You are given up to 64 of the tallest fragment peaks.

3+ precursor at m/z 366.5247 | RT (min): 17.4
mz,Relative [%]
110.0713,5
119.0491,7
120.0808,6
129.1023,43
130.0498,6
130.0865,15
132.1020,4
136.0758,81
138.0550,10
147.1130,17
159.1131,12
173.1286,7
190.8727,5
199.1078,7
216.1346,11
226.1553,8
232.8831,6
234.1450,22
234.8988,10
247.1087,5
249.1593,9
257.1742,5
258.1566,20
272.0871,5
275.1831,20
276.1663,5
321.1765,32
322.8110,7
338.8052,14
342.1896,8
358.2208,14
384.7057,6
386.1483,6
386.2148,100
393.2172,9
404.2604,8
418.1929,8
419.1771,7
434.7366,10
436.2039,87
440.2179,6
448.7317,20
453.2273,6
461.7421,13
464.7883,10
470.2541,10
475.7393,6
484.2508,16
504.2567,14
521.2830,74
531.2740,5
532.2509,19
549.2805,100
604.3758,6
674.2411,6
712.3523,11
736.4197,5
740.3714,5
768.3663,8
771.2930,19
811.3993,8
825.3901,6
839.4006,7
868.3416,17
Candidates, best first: {"RTQYIDSSK": "high"}
Molecular formula: C46H76N14O17
Error: +0.9 ppm
Bond coverage: 7 of 8
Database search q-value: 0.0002
Protein: Sodium channel protein type 7 subunit alpha (SCN7A, Q01118)
Position in protein: 1529-1537
Organism: Homo sapiens
Precursor neutral mass: 1096.552 Da
Order not shown by the fragments: R1-T2
Ion assignments: 549.2805 b4, 386.2148 b3, 436.2039 y4, 136.0758 Imm-Y, 521.2830 a4, 129.1023 y1-H2O, 321.1765 y3, 234.1450 y2, 258.1566 b2, 532.2509 b4-NH3, 147.1130 y1, 130.0865 y1-NH3, 358.2208 a3, 216.1346 y2-H2O, 712.3523 y6, 418.1929 y4-H2O, 419.1771 y4-NH3

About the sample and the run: organism=Homo sapiens. Sample details: material: primary tumor tissue (colon); clinical group: gastrointestinal stromal tumor; extract: HLA class I peptides (W6/32 immunoprecipitation). Peptides analyzed as is, no protease digest. Spectrometer: Orbitrap Ascend.